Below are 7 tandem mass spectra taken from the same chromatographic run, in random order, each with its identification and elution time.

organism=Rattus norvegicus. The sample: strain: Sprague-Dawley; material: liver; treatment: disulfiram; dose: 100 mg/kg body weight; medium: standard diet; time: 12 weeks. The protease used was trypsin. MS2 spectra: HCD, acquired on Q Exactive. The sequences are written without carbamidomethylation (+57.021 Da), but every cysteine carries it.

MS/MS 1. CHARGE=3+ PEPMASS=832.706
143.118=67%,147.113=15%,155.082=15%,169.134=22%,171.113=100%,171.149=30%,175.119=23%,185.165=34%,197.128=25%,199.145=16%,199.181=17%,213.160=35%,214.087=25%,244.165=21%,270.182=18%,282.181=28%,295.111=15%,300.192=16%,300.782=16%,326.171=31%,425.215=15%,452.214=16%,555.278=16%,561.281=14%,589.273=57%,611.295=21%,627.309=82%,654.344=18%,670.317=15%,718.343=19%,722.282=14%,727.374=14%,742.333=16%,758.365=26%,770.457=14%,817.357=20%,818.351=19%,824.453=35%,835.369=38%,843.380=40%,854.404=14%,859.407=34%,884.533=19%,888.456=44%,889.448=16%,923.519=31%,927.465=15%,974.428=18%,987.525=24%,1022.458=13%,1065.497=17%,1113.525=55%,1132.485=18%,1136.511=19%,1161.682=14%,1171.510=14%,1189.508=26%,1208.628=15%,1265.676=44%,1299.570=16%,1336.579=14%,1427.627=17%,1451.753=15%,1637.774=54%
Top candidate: FM(ox)SPDQLPVEFGGTMTDPDGNPK (confidence 99%)
Peak annotations: 627.309 is y6, 843.380 is y8, 835.369 is b7, 326.171 is int. PVE, 1189.508 is y12, 244.165 is y2, 817.357 is b7-H2O, 818.351 is b7-NH3, 1132.485 is y11, 974.428 is y9, 742.333 is y7, 295.111 is b2, 147.113 is y1, 722.282 is b6, 1336.579 is y13, 1171.510 is y12-H2O
Further peaks fit a co-eluting peptide: AVVPGPAEHPLQYNYTFWYSR (3+, m/z 832.41): 171.113 is b2, 175.119 is y1, 270.182 is b3, 425.215 is y3, 611.295 is y4, 758.365 is y5, 859.407 is y6, 1136.511 is y8, 1299.570 is y9, 1427.627 is y10, 1637.774 is y12
tR = 119.9 min

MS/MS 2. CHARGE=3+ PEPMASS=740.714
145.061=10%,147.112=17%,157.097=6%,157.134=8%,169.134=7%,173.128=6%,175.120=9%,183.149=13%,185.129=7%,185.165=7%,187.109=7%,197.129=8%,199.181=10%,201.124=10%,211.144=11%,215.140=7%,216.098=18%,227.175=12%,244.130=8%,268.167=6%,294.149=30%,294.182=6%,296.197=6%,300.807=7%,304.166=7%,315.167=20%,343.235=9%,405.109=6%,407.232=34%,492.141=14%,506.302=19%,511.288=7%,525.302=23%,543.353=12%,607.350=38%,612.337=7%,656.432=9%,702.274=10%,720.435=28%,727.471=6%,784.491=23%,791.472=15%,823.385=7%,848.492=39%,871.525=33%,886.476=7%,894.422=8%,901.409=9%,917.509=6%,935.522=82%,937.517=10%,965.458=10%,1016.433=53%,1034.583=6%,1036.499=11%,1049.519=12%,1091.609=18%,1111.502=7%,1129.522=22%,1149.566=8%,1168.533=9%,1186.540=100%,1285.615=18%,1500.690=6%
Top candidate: KGEPISCEDLGVSGALTVLM(ox)K (confidence 99%)
Peak annotations: 1186.540 is b11, 935.522 is y9, 1016.433 is b9, 848.492 is y8, 607.350 is y5, 407.232 is y3, 871.525 is y9-CH4SO, 294.149 is y2, 720.435 is y6, 784.491 is y8-CH4SO, 525.302 is b5, 1129.522 is b10, 315.167 is b3, 506.302 is y4, 1285.615 is b12, 216.098 is int. SGA, 1091.609 is y11, 147.112 is y1, 791.472 is y7, 492.141 is int. SCED, 183.149 is int. PI-CO, 543.353 is y5-CH4SO, 211.144 is int. PI, 702.274 is int. PISCED, 201.124 is int. IS, 145.061 is int. SG, 1168.533 is b11-H2O, 656.432 is y6-CH4SO, 343.235 is y3-CH4SO, 901.409 is b8, 197.129 is int. LT-H2O, 157.134 is int. AL-CO, 244.130 is int. GVS, 185.129 is int. AL, 187.109 is int. VS, 612.337 is b6, 215.140 is int. LT, 1111.502 is b10-H2O, 727.471 is y7-CH4SO, 173.128 is int. IS-CO, 157.097 is int. GV, 917.509 is y9-H2O, 405.109 is int. CED, 1500.690 is b15, 1034.583 is y10
tR = 116.2 min

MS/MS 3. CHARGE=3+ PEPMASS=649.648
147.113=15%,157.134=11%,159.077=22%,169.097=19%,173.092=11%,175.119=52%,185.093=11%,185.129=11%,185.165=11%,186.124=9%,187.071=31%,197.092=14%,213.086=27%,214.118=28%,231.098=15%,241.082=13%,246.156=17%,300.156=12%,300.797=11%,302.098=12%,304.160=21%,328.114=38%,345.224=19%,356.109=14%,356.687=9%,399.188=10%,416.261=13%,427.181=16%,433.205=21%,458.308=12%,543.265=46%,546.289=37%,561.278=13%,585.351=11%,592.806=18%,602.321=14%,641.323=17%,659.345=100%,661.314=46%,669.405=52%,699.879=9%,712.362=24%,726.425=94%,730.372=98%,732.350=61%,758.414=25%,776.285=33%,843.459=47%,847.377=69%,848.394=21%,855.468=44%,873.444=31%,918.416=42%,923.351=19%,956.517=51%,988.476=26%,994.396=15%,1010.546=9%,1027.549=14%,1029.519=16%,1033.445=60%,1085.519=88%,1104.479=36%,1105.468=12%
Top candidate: KAEATASALADADADLEER (confidence 99%)
Peak annotations: 730.372 is b8, 847.377 is y7, 732.350 is y6, 1033.445 is y9, 175.119 is y1, 843.459 is b9, 661.314 is y5, 918.416 is y8, 546.289 is y4, 1104.479 is y10, 187.071 is int. AD, 712.362 is b8-H2O, 159.077 is int. AS, 433.205 is y3, 304.160 is y2, 641.323 is b7-H2O, 1029.519 is b11, 302.098 is int. DAD, 300.156 is int. LAD, 185.129 is int. AL, 157.134 is int. AL-CO, 173.092 is int. AT, 356.687 is b8-H2O²⁺
Further peaks fit a co-eluting peptide: VNPDDVGGEALGR (2+, m/z 649.82): 214.118 is b2, 345.224 is y3, 416.261 is y4, 659.345 is y7, 758.414 is y8, 873.444 is y9, 988.476 is y10, 1085.519 is y11
tR = 77.2 min

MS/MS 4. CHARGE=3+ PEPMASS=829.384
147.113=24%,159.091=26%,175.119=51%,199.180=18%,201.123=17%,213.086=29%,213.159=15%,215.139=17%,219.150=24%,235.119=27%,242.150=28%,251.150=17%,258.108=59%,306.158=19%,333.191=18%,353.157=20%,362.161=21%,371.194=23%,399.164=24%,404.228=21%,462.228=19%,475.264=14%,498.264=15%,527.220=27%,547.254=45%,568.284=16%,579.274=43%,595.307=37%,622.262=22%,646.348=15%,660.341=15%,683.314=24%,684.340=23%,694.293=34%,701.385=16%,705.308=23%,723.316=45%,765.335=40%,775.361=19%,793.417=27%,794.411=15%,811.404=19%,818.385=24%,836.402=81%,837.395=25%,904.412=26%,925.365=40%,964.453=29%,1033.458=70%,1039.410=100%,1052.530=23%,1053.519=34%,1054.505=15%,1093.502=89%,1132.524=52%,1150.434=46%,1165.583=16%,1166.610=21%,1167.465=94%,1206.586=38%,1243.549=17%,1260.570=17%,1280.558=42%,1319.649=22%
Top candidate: HQNQNTIQELLQNCADCLMR (confidence 99%)
Peak annotations: 1039.410 is y8, 1167.465 is y9, 1093.502 is b9, 836.402 is b7, 258.108 is int. QE, 175.119 is y1, 1150.434 is y9-NH3, 723.316 is b6, 547.254 is b9²⁺, 579.274 is y4, 1280.558 is y10, 925.365 is y7, 765.335 is y6, 1206.586 is b10, 694.293 is y5, 964.453 is b8, 242.150 is int. IQ, 818.385 is b7-H2O, 705.308 is b6-H2O, 371.194 is int. IQE, 1319.649 is b11, 622.262 is b5, 362.161 is b6²⁺, 353.157 is b6-H2O²⁺, 306.158 is y2, 215.139 is int. TI, 660.341 is b11²⁺
tR = 129.2 min

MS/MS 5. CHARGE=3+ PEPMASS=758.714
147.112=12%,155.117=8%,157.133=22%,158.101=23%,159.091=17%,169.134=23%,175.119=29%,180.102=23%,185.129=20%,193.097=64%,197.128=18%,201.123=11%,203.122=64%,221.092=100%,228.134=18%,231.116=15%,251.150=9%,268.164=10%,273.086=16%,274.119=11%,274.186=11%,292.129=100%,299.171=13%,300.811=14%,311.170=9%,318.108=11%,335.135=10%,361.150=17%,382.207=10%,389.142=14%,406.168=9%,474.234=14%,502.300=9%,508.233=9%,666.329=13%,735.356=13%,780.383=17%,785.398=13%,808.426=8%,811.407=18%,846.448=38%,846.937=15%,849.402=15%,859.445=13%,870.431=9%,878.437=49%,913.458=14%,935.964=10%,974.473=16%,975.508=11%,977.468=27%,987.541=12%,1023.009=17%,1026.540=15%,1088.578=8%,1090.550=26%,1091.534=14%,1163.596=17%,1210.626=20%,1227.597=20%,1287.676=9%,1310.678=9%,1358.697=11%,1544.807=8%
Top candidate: GYALNPVANFHLQNGAVM(ox)WR (confidence 99%)
Peak annotations: 292.129 is b3, 221.092 is b2, 193.097 is a2, 878.437 is y15²⁺, 846.448 is y15-CH4SO²⁺, 175.119 is y1, 977.468 is y8, 1090.550 is y9, 1227.597 is y10, 228.134 is int. GAV, 780.383 is y13²⁺, 159.091 is W immonium, 849.402 is y7, 913.458 is y8-CH4SO, 299.171 is int. ALN, 735.356 is y6, 274.119 is b3-H2O, 382.207 is int. NPVA, 268.164 is int. PVA, 311.170 is int. NPV, 508.233 is y3, 1310.678 is y11-CH4SO
tR = 123.0 min

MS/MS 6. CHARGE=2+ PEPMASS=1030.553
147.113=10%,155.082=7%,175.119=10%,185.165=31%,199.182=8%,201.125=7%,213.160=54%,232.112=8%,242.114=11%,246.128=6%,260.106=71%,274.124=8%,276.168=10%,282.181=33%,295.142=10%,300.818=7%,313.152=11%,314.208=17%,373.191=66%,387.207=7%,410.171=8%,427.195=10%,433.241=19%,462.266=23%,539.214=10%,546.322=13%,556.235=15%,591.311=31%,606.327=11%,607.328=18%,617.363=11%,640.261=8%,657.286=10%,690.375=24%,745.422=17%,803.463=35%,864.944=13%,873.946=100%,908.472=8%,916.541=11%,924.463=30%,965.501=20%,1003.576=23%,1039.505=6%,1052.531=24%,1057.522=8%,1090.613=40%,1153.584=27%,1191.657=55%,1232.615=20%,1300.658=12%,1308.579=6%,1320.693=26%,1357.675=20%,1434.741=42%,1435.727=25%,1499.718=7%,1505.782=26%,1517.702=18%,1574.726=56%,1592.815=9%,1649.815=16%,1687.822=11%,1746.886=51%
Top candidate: LVTPGSANETSSILVESVTR (confidence 90%)
Peak annotations: 873.946 is y17²⁺, 1191.657 is y11, 213.160 is b2, 1746.886 is y17, 1434.741 is y13, 1090.613 is y10, 803.463 is y7, 591.311 is y5, 185.165 is a2, 924.463 is y18²⁺, 1505.782 is y14, 1320.693 is y12, 690.375 is y6, 462.266 is y4, 1003.576 is y9, 965.501 is y19-NH3²⁺, 314.208 is b3, 1649.815 is y16, 556.235 is int. PGSANE, 864.944 is y17-H2O²⁺, 916.541 is y8, 242.114 is int. PGS, 313.152 is int. PGSA, 276.168 is y2, 427.195 is int. PGSAN, 175.119 is y1, 1592.815 is y15, 1057.522 is b11, 155.082 is int. PG, 201.125 is int. VT, 1039.505 is b11-H2O
Further peaks fit a co-eluting peptide: VCLIGCGFTSGYGAAINTAK (2+, m/z 1030.50): 147.113 is y1, 260.106 is b2, 373.191 is b3, 433.241 is y4, 546.322 is y5, 617.363 is y6, 745.422 is y8, 1052.531 is y11, 1153.584 is y12, 1300.658 is y13, 1357.675 is y14, 1517.702 is y15, 1574.726 is y16
tR = 113.6 min

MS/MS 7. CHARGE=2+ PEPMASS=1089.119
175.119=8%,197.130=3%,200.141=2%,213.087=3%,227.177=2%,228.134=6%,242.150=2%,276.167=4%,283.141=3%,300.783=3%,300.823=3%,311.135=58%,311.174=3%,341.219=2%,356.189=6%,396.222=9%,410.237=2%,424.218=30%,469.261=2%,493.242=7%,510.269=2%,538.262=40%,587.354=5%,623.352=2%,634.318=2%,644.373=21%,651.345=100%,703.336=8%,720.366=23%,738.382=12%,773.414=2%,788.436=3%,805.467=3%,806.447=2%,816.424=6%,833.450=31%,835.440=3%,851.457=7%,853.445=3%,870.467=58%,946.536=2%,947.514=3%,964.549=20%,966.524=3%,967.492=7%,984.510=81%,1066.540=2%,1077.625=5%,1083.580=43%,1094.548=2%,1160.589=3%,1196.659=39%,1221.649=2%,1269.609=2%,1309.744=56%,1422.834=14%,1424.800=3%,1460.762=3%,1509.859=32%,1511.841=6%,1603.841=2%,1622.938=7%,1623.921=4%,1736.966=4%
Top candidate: QAQLNLSILLVNPEGPTLTR (confidence 99%)
Peak annotations: 651.345 is b6-NH3, 984.510 is y9, 311.135 is b3-NH3, 870.467 is y8, 1309.744 is y12, 1083.580 is y10, 538.262 is b5-NH3, 1196.659 is y11, 1509.859 is y14, 424.218 is b4-NH3, 644.373 is y6, 964.549 is b9-NH3, 1422.834 is y13, 738.382 is b7-NH3, 175.119 is y1, 1622.938 is y15, 851.457 is b8-NH3, 967.492 is y9-NH3, 228.134 is int. LN, 587.354 is y5, 1077.625 is b10-NH3, 276.167 is y2, 1736.966 is y16, 853.445 is y8-NH3, 242.150 is int. QL, 341.219 is int. LNL, 1066.540 is y10-NH3, 200.141 is int. LN-CO, 773.414 is y7, 227.177 is int. IL
tR = 136.4 min